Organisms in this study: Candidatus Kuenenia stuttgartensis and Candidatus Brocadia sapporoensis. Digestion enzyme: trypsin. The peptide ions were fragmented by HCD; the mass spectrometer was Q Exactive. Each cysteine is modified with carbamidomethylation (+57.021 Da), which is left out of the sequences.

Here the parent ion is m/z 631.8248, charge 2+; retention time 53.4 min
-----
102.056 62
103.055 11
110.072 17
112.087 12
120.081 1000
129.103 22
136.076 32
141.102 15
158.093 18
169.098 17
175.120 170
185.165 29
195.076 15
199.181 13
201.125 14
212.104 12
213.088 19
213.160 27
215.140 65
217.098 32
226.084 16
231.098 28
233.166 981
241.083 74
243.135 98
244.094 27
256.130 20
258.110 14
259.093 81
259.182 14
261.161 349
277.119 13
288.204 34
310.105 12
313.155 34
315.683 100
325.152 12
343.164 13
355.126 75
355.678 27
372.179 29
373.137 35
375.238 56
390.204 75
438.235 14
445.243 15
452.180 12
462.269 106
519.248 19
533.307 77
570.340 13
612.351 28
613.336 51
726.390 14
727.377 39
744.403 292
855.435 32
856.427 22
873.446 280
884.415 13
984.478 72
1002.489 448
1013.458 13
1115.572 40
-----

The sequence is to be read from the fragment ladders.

The precursor's neutral mass is 1261.635 Da, given m/z 631.8248 and charge 2+.

Start at 19.018 (water plus a proton) and follow the y series from the C-terminus:
y1 175.120: +156.102 = R
y2 288.204: +113.084 = L/I
y3 375.238: +87.034 = S
y4 462.269: +87.031 = S
y5 533.307: +71.038 = A
y7 744.403: +211.096 = a gap that may be N + P (this step gives no order)
y8 873.446: +129.043 = E
y9 1002.489: +129.043 = E
y10 1115.572: +113.083 = L/I
Spacing between the final y ion and MH+: 147.07 = F

Reading the b ions from the N-terminus, with a proton (1.007) as the start:
b2 261.161: +260.154 = a gap that may be F + L/I (this step gives no order)
b3 390.204: +129.043 = E
b4 519.248: +129.044 = E

So far the sequence reads FLEE<gap 211.096>ASSLR, with masses in place of the unread parts. Any L could be I.

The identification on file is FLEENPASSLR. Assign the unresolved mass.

211.096 = NP (calculated 211.096)
Peptide mass: 1261.630 Da (calculated).

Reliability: firm
Fragment matches:
- y1, 175.120
- y2, 288.204
- y3, 375.238
- y4, 462.269
- y5, 533.307
- y6^2, 315.683
- y7, 744.403
- y8, 873.446
- y9, 1002.489
- y10, 1115.572
- b2, 261.161
- b3, 390.204
- b4, 519.248
- y1-NH3, 158.093
- y4-NH3, 445.243
- y6-H2O, 612.351
- y6-NH3, 613.336
- y7-H2O, 726.390
- y7-NH3, 727.377
- y8-H2O, 855.435
- y8-NH3, 856.427
- y9-H2O, 984.478
- a2, 233.166
- internal PA-CO, 141.102
- internal PA, 169.098
- internal SL, 201.125
- internal NP, 212.104
- internal LE-CO, 215.140
- internal EN-H2O, 226.084
- internal EE-CO, 231.098
- internal EE-H2O, 241.083
- internal LE, 243.135
- internal EN, 244.094
- internal PAS, 256.130
- internal EE, 259.093
- internal PASS, 343.164
- internal EEN-H2O, 355.126
- internal LEE, 372.179
- internal EEN, 373.137
- immonium E, 102.056
- immonium R-NH3, 112.087
- immonium F, 120.081